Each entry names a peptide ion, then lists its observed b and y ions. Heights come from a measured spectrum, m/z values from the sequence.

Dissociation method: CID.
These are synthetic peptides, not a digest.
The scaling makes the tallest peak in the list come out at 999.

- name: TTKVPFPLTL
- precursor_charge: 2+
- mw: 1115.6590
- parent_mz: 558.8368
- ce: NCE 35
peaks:
(203.103, 100) "b2"
(233.150, 270) "y2"
(331.198, 80) "b3"
(346.234, 30) "y3"
(386.224, 40) "b7++"
(430.266, 380) "b4"
(443.286, 599) "y4"
(493.289, 999) "b9++"
(527.319, 50) "b5"
(590.355, 60) "y5"
(674.387, 549) "b6"
(687.408, 380) "y6"
(771.440, 30) "b7"
(786.476, 150) "y7"
(884.524, 440) "b8"
(914.571, 260) "y8"
(985.572, 40) "b9"

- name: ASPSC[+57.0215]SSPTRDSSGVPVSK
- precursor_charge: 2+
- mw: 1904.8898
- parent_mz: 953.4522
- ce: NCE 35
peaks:
(343.161, 40) "b4"
(430.266, 549) "y4"
(586.356, 30) "y6"
(590.224, 10) "b6"
(660.778, 20) "b13++"
(677.256, 20) "b7"
(689.289, 20) "b14++"
(702.360, 20) "y14++"
(738.823, 10) "b15++"
(760.420, 160) "y8"
(782.375, 30) "y15++"
(787.349, 20) "b16++"
(836.883, 30) "b17++"
(874.418, 360) "y17++"
(880.399, 30) "b18++"
(917.934, 50) "y18++"
(1031.548, 30) "y10"
(1146.484, 240) "b11"
(1229.648, 100) "y12"
(1233.516, 20) "b12"
(1316.680, 40) "y13"
(1320.548, 50) "b13"
(1377.570, 50) "b14"
(1403.713, 40) "y14"
(1476.638, 999) "b15"
(1650.775, 20) "y16"
(1672.760, 90) "b17"
(1759.792, 10) "b18"

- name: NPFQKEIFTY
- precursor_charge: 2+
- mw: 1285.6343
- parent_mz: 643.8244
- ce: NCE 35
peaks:
(182.081, 50) "y1"
(212.103, 50) "b2"
(283.129, 659) "y2"
(359.171, 180) "b3"
(372.687, 20) "b6++"
(429.229, 20) "b7++"
(430.197, 320) "y3"
(487.230, 260) "b4"
(502.764, 80) "b8++"
(538.277, 410) "y8++"
(543.281, 50) "y4"
(553.287, 999) "b9++"
(586.803, 699) "y9++"
(615.325, 130) "b5"
(672.324, 30) "y5"
(744.367, 150) "b6"
(800.419, 360) "y6"
(857.452, 769) "b7"
(928.477, 390) "y7"
(1004.520, 809) "b8"
(1075.546, 170) "y8"
(1105.568, 220) "b9"
(1172.599, 10) "y9"

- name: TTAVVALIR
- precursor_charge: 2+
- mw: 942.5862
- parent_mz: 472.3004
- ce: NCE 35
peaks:
(175.119, 190) "y1"
(203.103, 320) "b2"
(274.140, 160) "b3"
(288.203, 270) "y2"
(371.253, 60) "y7++"
(373.208, 529) "b4"
(401.287, 230) "y3"
(421.777, 30) "y8++"
(543.314, 120) "b6"
(571.393, 999) "y5"
(656.398, 140) "b7"
(670.461, 390) "y6"
(741.498, 989) "y7"
(769.482, 60) "b8"
(842.546, 10) "y8"

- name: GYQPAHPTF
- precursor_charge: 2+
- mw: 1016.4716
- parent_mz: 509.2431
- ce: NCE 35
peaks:
(166.086, 30) "y1"
(221.092, 140) "b2"
(251.126, 20) "y4++"
(349.151, 240) "b3"
(364.187, 90) "y3"
(399.201, 220) "y7++"
(426.704, 40) "b8++"
(501.246, 110) "y4"
(517.241, 10) "b5"
(572.283, 10) "y5"
(654.299, 80) "b6"
(669.336, 999) "y6"
(797.394, 90) "y7"
(852.400, 30) "b8"